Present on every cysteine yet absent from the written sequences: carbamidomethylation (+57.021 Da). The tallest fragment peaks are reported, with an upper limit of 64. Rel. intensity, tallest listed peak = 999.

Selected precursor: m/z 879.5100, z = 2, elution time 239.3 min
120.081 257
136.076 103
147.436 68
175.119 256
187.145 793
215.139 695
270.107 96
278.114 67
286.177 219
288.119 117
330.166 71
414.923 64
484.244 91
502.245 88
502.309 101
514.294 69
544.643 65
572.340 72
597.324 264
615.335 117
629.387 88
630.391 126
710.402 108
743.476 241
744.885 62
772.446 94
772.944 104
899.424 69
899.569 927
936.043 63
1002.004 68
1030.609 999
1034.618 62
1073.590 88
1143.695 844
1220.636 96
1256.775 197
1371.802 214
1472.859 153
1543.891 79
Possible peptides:
* TLATDILMGVLKEVVR: 0.99
Mods: none; Formula: C78H140N20O23S; Calculated mass: 1757.0121 Da; Precursor mass error: -3.8 ppm; Species: Homo sapiens
Marked peaks:
120.081 257 ?
136.076 103 ?
147.436 68 ?
175.119 256 y1
187.145 793 a2
215.139 695 b2
270.107 96 ATD-H2O internal
278.114 67 ?
286.177 219 b3
288.119 117 ATD internal
330.166 71 TDI internal
414.923 64 ?
484.244 91 b5-H2O
502.245 88 b5
502.309 101 ?
514.294 69 ?
544.643 65 ?
572.340 72 ?
597.324 264 b6-H2O
615.335 117 b6
629.387 88 ?
630.391 126 y5
710.402 108 b7-H2O
743.476 241 y6
744.885 62 ?
772.446 94 y14++
772.944 104 y14++ isotope
899.424 69 ?
899.569 927 y8
936.043 63 ?
1002.004 68 ?
1030.609 999 y9
1034.618 62 ?
1073.590 88 ?
1143.695 844 y10
1220.636 96 ?
1256.775 197 y11
1371.802 214 y12
1472.859 153 y13
1543.891 79 y14

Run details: Taxon: Homo sapiens. Experimental condition: material: peripheral blood mononuclear cells; treatment: inflammatory stimulation plus dexamethasone; extract: nuclear proteins; method: Q Exactive LC-MS/MS. Protein cleavage by trypsin. Precursors were fragmented using HCD.